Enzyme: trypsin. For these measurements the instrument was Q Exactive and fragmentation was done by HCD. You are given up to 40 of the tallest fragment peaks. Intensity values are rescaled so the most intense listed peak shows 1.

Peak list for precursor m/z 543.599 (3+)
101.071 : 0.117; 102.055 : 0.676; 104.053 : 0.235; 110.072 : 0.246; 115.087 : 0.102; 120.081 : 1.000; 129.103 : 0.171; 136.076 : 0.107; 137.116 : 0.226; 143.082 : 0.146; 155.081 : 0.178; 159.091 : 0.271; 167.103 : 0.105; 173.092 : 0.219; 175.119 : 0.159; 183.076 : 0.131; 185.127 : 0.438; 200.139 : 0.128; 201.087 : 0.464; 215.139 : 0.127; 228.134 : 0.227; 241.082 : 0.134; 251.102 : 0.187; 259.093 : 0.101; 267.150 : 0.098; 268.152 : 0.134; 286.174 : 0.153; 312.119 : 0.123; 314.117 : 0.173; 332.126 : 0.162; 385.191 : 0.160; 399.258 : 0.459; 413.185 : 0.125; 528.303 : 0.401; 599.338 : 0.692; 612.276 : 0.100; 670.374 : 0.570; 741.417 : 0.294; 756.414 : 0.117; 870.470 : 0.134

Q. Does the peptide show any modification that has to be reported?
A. Yes. Reportable: a heavy SILAC label on R15.

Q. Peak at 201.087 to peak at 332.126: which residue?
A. Subtraction gives 131.039, which matches the residue mass of methionine (M) (131.040).

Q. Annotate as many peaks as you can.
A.
y1	185.127
y2	286.174
y3	399.258
y4	528.303
y5	599.338
y6	670.374
y7	741.417
b2	201.087
b3	332.126
b2-18	183.076
b3-18	314.117
b4-18	413.185
b6-18	612.276
a1	102.055
a2	173.092
AA-28 internal	115.087
AA internal	143.082
VQ-28 internal	200.139
IT internal	215.139
VQ internal	228.134
EE-18 internal	241.082
EE internal	259.093
immonium Q	101.071
immonium M	104.053

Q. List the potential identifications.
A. EAMVQAEEAAAEITR(+10)
Certainty: 99%
Alternatives: none found

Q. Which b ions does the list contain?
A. b2 and b3.

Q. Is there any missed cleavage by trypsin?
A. None.

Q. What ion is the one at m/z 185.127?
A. That peak, m/z 185.127, is y1: the last residue (R), charge 1+.

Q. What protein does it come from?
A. Nucleolar protein 56 (NOP56, O00567), residues 423 to 437.